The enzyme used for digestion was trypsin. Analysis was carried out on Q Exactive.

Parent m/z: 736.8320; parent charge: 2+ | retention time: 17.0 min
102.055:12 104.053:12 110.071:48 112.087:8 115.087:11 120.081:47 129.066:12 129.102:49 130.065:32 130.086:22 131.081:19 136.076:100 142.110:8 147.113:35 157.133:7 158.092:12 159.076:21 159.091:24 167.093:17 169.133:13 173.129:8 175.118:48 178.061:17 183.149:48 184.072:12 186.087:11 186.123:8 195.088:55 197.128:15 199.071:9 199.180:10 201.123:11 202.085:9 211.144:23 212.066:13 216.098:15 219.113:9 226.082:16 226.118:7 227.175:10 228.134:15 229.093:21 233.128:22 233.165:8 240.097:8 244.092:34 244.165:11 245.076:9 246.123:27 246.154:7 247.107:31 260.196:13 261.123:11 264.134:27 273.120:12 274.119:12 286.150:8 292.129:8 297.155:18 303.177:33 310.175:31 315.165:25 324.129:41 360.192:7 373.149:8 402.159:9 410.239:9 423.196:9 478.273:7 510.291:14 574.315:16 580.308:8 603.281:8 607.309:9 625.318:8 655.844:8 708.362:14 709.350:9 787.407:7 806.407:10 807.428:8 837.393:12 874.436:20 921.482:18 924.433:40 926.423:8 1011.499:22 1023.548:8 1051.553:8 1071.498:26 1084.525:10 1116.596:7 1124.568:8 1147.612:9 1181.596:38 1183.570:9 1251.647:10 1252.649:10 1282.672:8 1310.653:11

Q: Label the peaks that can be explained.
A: imm. E 102.055; imm. M 104.053; imm. F 120.081; y1-H2O 129.102; y1-NH3 130.086; a2 131.081; y1 147.113; b2 159.076; y2 260.196; b3 273.120; b4 402.159; y4 478.273; y5 607.309; y6 708.362; y7 837.393; y8 924.433; y9 1071.498

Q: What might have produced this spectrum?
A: SANEFSETESMLK (prob. 0.99)

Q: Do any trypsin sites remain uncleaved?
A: None.